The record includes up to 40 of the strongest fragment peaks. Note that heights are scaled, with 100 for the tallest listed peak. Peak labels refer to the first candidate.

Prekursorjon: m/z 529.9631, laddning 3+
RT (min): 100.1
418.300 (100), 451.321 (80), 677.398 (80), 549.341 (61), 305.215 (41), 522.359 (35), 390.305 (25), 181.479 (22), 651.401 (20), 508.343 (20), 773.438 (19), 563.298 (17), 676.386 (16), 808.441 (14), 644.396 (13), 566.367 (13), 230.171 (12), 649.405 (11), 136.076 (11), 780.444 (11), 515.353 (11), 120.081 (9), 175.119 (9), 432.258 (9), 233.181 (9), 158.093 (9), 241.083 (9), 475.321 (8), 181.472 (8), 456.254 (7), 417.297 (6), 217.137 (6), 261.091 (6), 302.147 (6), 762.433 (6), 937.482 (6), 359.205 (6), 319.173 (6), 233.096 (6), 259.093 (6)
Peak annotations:
  451.321 y1
  522.359 y2
  651.401 y3
  780.444 y4
  418.300 b1
  549.341 b2
  677.398 b3
  808.441 b4
  937.482 b5
  762.433 y4-H2O
  390.305 a1
  649.405 a3
  233.096 internal-ME-CO
  241.083 internal-EE-H2O
  259.093 internal-EE
  261.091 internal-ME
  305.215 whole tag
Possible sequences:
* [TMTpro]-IMQMEEAK[TMTpro] 99%
Modified residues: a TMTpro tag on the N-terminus and a TMTpro tag on K8
Precursor mass error: +1.1 ppm
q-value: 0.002
Stretches of unproven order: none

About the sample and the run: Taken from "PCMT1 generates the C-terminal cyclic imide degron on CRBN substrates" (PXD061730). Species in the dataset: Homo sapiens and Mus musculus. Sample conditions: run type: fraction series; material: hippocampus; tmt channels: wild type and Crbn knockout mice (4 each); fraction: 7. Enzyme used for proteolysis: trypsin. Mass spectrometer Orbitrap Eclipse, fragmentation HCD.